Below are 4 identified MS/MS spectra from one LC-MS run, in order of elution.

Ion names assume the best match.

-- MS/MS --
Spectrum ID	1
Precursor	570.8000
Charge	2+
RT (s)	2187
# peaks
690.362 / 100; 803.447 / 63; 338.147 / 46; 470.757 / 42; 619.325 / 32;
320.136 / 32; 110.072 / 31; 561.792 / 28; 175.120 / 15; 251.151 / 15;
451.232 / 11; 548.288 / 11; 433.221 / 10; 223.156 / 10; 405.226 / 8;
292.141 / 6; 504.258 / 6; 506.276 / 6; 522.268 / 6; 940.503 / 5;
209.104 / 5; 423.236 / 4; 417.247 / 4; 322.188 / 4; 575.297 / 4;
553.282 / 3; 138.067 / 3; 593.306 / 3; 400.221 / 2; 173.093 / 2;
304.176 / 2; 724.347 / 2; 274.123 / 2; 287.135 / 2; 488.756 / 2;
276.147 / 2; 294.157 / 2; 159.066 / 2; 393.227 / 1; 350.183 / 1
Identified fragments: 175.120 is y1 +R, 417.247 is y3 +LE, 548.288 is y4 +M, 619.325 is y5 +A, 690.362 is y6 +A, 803.447 is y7 +L, 940.503 is y8 +H, 470.757 is y8++, 506.276 is y9++ +A, 338.147 is b3 +EAH, 451.232 is b4 +L, 522.268 is b5 +A, 593.306 is b6 +A, 724.347 is b7 +M, 287.135 is y2-NH3, 400.221 is y3-NH3, 320.136 is b3-H2O, 433.221 is b4-H2O, 504.258 is b5-H2O, 575.297 is b6-H2O, 173.093 is a2, 423.236 is a4, 561.792 is p-H2O++, 209.104 is AH internal, 223.156 is HL-CO internal, 251.151 is HL internal, 274.123 is AAM internal, 322.188 is AHL internal, 393.227 is AHLA internal, 110.072 is imm(H)
Rank 1: EAHLAAMLER (near certain, 99%)
Calculated monoisotopic mass: 1139.5757 Da; Matched intensity: 94%

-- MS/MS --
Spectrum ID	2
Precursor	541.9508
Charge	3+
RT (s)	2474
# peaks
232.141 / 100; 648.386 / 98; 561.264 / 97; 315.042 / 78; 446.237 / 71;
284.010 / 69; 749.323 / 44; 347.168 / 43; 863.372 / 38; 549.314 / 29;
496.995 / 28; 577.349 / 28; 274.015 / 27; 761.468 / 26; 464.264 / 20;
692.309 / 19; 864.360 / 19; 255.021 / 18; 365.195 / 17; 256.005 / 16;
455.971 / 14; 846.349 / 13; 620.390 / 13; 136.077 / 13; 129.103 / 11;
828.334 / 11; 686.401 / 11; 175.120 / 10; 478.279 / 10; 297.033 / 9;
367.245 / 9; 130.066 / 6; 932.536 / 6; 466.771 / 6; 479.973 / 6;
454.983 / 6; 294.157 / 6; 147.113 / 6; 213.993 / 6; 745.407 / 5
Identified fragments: 175.120 is y1 +R, 232.141 is y2 +G, 347.168 is y3 +N(deam), 446.237 is y4 +V, 561.264 is y5 +D, 692.309 is y6 +M, 749.323 is y7 +G, 863.372 is y8 +N, 294.157 is b3 +VGH, 365.195 is b4 +A, 464.264 is b5 +V, 577.349 is b6 +L, 648.386 is b7 +A, 761.468 is b8 +I, 932.536 is b10 +NG, 466.771 is b10++, 846.349 is y8-NH3, 129.103 is a2, 620.390 is a7
Rank 1: VGHAVLAINGMDVN(deam)GR (near certain, 99%)
Calculated monoisotopic mass: 1622.8199 Da; Matched intensity: 63%

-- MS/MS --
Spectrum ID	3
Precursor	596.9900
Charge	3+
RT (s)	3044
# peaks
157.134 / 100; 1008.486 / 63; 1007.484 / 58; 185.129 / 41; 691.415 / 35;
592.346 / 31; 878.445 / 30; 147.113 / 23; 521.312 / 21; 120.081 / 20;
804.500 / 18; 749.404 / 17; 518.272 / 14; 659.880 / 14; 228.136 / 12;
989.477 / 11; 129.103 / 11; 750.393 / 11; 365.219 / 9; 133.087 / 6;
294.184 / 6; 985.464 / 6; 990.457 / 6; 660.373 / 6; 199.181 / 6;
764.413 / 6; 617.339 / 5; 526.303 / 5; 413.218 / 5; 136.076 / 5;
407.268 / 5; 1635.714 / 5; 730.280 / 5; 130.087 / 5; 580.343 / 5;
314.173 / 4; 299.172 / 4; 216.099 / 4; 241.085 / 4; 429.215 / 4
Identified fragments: 147.113 is y1 +K, 407.268 is y3 +FI, 521.312 is y4 +N, 749.404 is y6 +NN, 878.445 is y7 +E, 1007.484 is y8 +E, 129.103 is y1-H2O, 130.087 is y1-NH3, 989.477 is y8-H2O, 990.457 is y8-NH3, 580.343 is b5-H2O, 314.173 is AIE internal, 120.081 is imm(F), 1008.486 is y8 isotope
Rank 1: EVIQKAIEENNNFIK (very likely, 90%)
Calculated monoisotopic mass: 1787.9418 Da; Matched intensity: 43%
Likely also present: VQGGALEDSQLVAGVAFK/3 at m/z 596.99, with 228.136 is b2, 294.184 is y2, 365.219 is y3, 413.218 is b5, 526.303 is b6, 592.346 is y6, 691.415 is y7, 804.500 is y8, 985.464 is b10

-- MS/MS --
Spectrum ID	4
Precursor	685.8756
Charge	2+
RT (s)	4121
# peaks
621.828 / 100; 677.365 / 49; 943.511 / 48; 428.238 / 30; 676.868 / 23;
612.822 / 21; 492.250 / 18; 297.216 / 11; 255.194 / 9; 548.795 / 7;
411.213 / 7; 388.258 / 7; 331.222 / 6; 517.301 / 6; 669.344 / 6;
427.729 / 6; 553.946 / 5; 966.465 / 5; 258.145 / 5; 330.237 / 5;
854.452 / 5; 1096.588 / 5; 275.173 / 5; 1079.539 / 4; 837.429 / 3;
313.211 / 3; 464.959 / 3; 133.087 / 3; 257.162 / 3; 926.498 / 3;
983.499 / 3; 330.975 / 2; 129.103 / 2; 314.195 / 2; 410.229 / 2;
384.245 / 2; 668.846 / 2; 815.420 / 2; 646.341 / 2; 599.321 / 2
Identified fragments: 275.173 is y2 +QK, 388.258 is y3 +I, 517.301 is y4 +E, 646.341 is y5 +E, 943.511 is y8 +PSL, 313.211 is b2 +RR, 428.238 is b3 +D, 854.452 is b7, 427.729 is b7++, 983.499 is b8 +E, 492.250 is b8++, 1096.588 is b9 +I, 548.795 is b9++, 612.822 is b10++ +Q, 129.103 is y1-H2O, 257.162 is y2-H2O, 258.145 is y2-NH3, 410.229 is b3-H2O, 411.213 is b3-NH3, 837.429 is b7-NH3, 966.465 is b8-NH3, 676.868 is p-H2O++, 677.365 is p-NH3++, 669.344 is PSLEEI internal
Rank 1: RRDPSLEEIQK (near certain, 99%)
Calculated monoisotopic mass: 1369.7314 Da; Matched intensity: 62%

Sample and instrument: The sample was taken from Homo sapiens. Enzymatic digestion was performed using trypsin. Fragmented by HCD.